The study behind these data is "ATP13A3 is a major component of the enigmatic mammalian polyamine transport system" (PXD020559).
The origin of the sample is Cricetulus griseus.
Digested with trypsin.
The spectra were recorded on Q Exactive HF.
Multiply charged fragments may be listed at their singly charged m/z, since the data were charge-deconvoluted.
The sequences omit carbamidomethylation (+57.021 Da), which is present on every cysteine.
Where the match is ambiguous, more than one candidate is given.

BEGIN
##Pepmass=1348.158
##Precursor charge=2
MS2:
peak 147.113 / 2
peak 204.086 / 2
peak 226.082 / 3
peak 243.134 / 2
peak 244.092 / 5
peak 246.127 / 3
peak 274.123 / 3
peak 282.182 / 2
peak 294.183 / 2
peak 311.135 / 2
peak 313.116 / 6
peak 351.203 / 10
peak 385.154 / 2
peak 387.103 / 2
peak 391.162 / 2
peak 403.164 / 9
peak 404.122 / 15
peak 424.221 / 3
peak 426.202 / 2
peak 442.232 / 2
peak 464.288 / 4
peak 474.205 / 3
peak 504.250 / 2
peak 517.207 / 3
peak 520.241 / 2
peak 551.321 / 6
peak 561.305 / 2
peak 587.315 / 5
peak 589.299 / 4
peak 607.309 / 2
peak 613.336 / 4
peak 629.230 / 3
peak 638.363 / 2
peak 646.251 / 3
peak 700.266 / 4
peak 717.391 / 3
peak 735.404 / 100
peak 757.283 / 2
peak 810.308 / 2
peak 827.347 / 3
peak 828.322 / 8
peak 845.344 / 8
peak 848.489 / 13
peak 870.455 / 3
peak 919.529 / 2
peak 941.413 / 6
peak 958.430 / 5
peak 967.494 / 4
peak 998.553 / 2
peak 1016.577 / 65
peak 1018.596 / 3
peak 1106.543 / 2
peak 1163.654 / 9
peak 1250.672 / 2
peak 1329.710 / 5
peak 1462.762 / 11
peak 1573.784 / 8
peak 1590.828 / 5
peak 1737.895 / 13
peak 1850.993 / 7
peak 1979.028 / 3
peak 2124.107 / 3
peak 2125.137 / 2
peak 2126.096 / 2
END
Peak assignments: 147.113 y1+, 294.183 y2+, 351.203 y3+, 464.288 y4+, 551.321 y5+, 638.363 y6+, 735.404 y7+, 848.489 y8+, 919.529 y9+, 1016.577 y10+, 1163.654 y11+, 1250.672 y12+, 1462.762 y14+, 1590.828 y15+, 1737.895 y16+, 1850.993 y17+, 1979.028 y19+, 244.092 b2+, 404.122 b3+, 517.207 b4+, 646.251 b5+, 845.344 b8+, 958.430 b9+, 717.391 y7-H2O+, 998.553 y10-H2O+, 1329.710 y13-H2O+, 1573.784 y15-NH3+, 226.082 b2-H2O+, 387.103 b3-NH3+, 629.230 b5-NH3+, 700.266 b6-NH3+, 757.283 b7-NH3+, 827.347 b8-H2O+, 828.322 b8-NH3+, 941.413 b9-NH3+, 243.134 int LE, 246.127 int CL-CO, 274.123 int CL, 282.182 int PAL, 385.154 int ECL-H2O, 391.162 int FQD, 403.164 int ECL, 442.232 int PSSLG, 474.205 int CLEA, 504.250 int LFQD, 589.299 int PSSLGF, 613.336 int PSFPAL
Assignment: NECLEAGALFQDPSFPALPSSLGFK, probability 0.99
Monoisotopic mass: 2694.3000 Da
Bonds covered: 21 of 24
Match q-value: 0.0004
Source protein: Calpain-2 catalytic subunit (Capn2, A0A8C2N0P3)
Taxon: Cricetulus griseus